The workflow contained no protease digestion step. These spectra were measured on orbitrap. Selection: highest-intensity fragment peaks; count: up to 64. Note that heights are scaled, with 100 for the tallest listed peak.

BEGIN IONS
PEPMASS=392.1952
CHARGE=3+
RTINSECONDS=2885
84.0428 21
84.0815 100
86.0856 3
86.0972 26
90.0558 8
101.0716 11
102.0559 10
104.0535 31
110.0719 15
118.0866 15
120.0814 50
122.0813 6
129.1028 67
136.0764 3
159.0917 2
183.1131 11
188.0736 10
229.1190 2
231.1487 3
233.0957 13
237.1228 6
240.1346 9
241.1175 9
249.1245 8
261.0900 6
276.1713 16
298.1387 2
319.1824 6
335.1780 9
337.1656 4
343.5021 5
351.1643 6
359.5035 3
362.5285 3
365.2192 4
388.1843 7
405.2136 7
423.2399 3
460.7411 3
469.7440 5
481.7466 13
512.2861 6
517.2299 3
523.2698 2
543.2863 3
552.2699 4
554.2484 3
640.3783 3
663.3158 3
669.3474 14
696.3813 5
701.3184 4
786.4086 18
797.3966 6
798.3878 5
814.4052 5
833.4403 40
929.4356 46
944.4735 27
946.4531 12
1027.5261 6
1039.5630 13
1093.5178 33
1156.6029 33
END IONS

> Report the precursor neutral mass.
1173.564 Da, the result of (m/z minus 1.00728) times 3.

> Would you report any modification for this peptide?
No, none.

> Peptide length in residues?
A total of 9 residues.

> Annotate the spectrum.
118.0866 -> y(1) +V | 261.0900 -> b(2) +ME | 554.2484 -> b(4) +HR | 701.3184 -> b(5) +F | 351.1643 -> b(5)(2+) | 814.4052 -> b(6) +I | 929.4356 -> b(7) +D | 229.1190 -> y(2)-17 | 233.0957 -> a(2) | 786.4086 -> a(6) | 86.0972 -> L/I immonium | 101.0716 -> Q immonium | 102.0559 -> E immonium | 104.0535 -> M immonium | 110.0719 -> H immonium | 120.0814 -> F immonium

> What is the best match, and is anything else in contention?
1. MEHRFIDQV (prob. 99%)

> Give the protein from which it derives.
Protein prenyltransferase alpha subunit repeat-containing protein 1 (PTAR1, Q7Z6K3), residues 369 to 377.

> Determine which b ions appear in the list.
b2, b4, b5, b6 and b7.

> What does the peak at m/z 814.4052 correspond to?
You are looking at b(6) at m/z 814.4052, which corresponds to the first 6 residues (MEHRFI), charge 1+.